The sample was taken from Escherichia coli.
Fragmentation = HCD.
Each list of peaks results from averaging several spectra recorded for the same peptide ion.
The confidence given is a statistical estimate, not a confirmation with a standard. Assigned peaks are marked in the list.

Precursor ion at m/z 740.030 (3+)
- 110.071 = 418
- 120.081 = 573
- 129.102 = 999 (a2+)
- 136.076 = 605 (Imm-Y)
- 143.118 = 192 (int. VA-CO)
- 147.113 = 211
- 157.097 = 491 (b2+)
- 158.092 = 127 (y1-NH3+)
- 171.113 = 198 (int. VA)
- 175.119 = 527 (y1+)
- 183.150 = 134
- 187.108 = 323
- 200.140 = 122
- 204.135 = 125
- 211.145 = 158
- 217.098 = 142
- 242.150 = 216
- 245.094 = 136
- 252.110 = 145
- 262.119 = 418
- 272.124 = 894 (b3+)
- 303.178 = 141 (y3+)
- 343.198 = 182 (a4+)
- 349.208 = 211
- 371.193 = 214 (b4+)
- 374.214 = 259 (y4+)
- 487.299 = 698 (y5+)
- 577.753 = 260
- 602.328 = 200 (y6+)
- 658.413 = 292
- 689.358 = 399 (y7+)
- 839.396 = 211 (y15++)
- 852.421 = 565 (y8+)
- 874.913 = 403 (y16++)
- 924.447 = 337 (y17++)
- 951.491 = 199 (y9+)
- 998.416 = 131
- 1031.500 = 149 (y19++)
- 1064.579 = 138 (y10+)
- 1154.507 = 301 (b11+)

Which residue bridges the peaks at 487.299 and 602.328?
Peak-to-peak difference 115.029; matches aspartate (D), residue mass 115.027.

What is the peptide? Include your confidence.
GVDVVAYANQDLVYSDLAAGR with a sodium ion in place of a proton (+21.982 Da); the site is not settled [99%]

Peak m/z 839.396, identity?
The m/z 839.396 peak is y15++, meaning the last 15 residues (YANQDLVYSDLAAGR), charge 2+.